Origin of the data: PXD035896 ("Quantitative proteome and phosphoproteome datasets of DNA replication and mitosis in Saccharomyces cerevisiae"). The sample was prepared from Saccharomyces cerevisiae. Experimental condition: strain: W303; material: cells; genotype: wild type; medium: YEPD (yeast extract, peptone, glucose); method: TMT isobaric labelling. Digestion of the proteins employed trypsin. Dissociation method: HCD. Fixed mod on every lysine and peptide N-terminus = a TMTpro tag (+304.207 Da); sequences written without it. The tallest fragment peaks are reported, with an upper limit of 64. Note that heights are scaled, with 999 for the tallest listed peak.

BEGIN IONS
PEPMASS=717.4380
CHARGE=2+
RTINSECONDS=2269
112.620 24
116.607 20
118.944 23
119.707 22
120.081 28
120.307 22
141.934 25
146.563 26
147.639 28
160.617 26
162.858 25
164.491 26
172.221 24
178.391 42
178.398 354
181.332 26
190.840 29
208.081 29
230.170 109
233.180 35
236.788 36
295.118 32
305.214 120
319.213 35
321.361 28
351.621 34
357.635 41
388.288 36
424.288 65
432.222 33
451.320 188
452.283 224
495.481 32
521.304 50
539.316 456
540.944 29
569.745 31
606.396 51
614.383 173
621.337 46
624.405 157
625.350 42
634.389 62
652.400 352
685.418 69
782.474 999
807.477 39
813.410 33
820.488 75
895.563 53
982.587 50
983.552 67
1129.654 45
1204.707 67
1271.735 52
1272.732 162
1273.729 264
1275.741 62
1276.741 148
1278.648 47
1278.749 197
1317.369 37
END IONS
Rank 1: FSIPAYK
Reliability: 99%
Formula: C57[13C]14H110N10[15N]4O16 | Error: +2.7 ppm | Bonds covered: 6 of 6 | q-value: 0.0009 | Protein's organism: Saccharomyces cerevisiae | Order taken from the database: none
Ion assignments: F immonium (120.08); cleaved tag (305.21); a(1) (424.29); y(1) (451.32); b(1) (452.28); b(2)-H2O (521.30); b(2) (539.32); y(2) (614.38); a(3) (624.41); b(3)-H2O (634.39); b(3) (652.40); y(3) (685.42); y(4) (782.47); b(5) (820.49); y(5) (895.56); y(6) (982.59); b(6) (983.55)